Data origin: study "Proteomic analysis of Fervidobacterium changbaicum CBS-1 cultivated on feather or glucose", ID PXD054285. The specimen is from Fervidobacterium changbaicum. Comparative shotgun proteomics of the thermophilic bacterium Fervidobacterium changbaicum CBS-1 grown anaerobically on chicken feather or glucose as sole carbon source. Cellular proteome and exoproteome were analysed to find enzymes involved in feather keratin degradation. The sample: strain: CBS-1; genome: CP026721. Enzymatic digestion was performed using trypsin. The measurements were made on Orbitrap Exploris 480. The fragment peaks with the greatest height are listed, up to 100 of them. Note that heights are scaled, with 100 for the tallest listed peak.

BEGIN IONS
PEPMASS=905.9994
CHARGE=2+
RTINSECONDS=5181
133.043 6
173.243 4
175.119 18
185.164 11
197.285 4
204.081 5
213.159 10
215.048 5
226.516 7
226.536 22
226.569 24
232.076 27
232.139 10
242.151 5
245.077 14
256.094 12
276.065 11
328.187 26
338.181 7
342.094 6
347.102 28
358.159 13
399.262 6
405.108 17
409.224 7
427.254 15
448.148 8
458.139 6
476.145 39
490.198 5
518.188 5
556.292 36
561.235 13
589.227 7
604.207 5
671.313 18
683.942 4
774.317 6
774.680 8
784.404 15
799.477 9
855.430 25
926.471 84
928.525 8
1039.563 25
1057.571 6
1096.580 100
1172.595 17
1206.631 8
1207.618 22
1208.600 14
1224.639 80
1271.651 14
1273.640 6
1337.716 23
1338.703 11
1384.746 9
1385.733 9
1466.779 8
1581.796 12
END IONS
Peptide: VIDVLVDEEANGVLIGR 0.99
PTMs: none | Elemental formula: C79H135N21O27 | Precursor error: +0.3 ppm | Explained intensity: 21% | Bonds covered: 11 of 16 | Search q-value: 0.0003 | Order taken from the database: V1-I2, A10-L14
Marked peaks: y1 (175.119), y2 (232.139), y8 (799.477), y9 (928.525), y10 (1057.571), y11 (1172.595), y12 (1271.651), y13 (1384.746), b2 (213.159), b3 (328.187), b4 (427.254), b14 (1466.779), y10-H2O (1039.563), y15-NH3 (1581.796), a2 (185.164), a4 (399.262)
Looks chimeric with: AC(cam)DEIQGIAAIDFAYR, charge 2, m/z 906.93; its peaks: b2 (232.076), y2 (338.181), b3 (347.102), b4 (476.145), y4 (556.292), b5 (589.227), y5 (671.313), y6 (784.404), y7 (855.430), y8 (926.471), y10 (1096.580), y11 (1224.639), y12 (1337.716)